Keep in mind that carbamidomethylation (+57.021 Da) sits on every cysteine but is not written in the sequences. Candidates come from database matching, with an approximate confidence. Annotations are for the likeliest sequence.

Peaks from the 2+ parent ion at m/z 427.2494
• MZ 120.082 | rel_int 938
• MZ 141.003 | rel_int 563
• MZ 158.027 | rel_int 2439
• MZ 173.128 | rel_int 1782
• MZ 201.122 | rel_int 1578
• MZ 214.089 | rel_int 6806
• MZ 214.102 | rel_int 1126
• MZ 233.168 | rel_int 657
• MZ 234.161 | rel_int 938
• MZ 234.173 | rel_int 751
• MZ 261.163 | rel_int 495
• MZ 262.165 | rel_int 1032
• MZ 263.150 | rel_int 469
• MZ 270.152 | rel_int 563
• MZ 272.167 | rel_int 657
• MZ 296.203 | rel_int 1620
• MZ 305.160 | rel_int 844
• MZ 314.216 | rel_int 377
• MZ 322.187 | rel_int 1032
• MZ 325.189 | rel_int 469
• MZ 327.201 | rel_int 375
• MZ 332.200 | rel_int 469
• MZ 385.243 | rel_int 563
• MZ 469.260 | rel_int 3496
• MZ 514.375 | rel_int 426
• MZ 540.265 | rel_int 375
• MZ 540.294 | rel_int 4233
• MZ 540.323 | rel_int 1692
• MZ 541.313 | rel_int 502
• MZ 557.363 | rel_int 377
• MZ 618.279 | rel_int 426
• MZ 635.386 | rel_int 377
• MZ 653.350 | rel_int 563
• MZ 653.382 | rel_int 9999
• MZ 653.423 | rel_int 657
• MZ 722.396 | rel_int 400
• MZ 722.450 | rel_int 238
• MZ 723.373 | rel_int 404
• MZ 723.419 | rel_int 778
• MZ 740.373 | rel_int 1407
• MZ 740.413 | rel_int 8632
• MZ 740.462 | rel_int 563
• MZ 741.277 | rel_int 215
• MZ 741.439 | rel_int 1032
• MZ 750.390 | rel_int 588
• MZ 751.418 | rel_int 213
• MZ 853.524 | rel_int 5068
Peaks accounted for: 322.187: y2 +FR; 469.260: y3 +F; 540.294: y4 +A; 653.382: y5 +L; 740.413: y6 +S; 201.122: b2 +IS; 385.243: b4 +LA; 305.160: y2-NH3; 722.396: y6-H2O; 723.373: y6-NH3; 173.128: a2; 332.200: internal LAF; 120.082: Imm-F
Peptide matches: {"ISLAFFR": 0.99}
Elemental formula: C42H64N10O9
Monoisotopic mass: 852.4858 Da
Error: -1.8 ppm
Matched intensity: 50%
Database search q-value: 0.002

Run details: Sample: Schistosoma haematobium. First in-depth proteomic characterisation of Schistosoma haematobium extracts that interact with the host: adult excretory/secretory products, adult tegument, egg excretory/secretory products and soluble egg antigens. Adult ES, tegument and egg ES were fractionated by OFFGEL electrophoresis into 24 fractions per replicate, while soluble egg antigen samples were digested in solution; numbers of replicates differ between extracts. Protein digestion was performed with trypsin. Instrument = TripleTOF 5600.